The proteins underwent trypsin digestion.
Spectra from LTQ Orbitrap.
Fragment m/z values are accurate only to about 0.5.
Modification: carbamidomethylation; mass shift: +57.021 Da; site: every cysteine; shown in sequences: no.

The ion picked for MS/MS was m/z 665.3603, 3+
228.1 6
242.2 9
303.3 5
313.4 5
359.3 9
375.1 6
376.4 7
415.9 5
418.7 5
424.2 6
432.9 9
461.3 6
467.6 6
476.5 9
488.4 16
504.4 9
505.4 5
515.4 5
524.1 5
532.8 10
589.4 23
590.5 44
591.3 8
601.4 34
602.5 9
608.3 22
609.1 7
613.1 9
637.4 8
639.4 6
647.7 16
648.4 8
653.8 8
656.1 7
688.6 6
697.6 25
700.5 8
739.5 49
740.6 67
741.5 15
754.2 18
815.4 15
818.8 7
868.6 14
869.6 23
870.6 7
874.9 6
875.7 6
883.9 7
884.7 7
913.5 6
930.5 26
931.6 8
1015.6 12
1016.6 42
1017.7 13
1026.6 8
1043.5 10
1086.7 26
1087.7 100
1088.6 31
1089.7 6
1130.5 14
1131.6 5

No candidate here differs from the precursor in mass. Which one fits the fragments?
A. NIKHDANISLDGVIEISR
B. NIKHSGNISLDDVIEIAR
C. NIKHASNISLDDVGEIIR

Answer: B

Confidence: 0.99
Peak labels: y3 at 359.3 | b7^2+ at 376.4 | b8^2+ at 432.9 | b9^2+ at 476.5 | y4 at 488.4 | b10^2+ at 532.8 | b11^2+ at 590.5 | y5 at 601.4 | y5 isotope at 602.5 | b6 at 637.4 | b12^2+ at 647.7 | b13^2+ at 697.6 | y6 at 700.5 | b14^2+ at 754.2 | y7 at 815.4 | y16^2+ at 883.9 | y8-NH3 at 913.5 | y8 at 930.5 | y9 at 1043.5 | y10 at 1130.5 | y10 isotope at 1131.6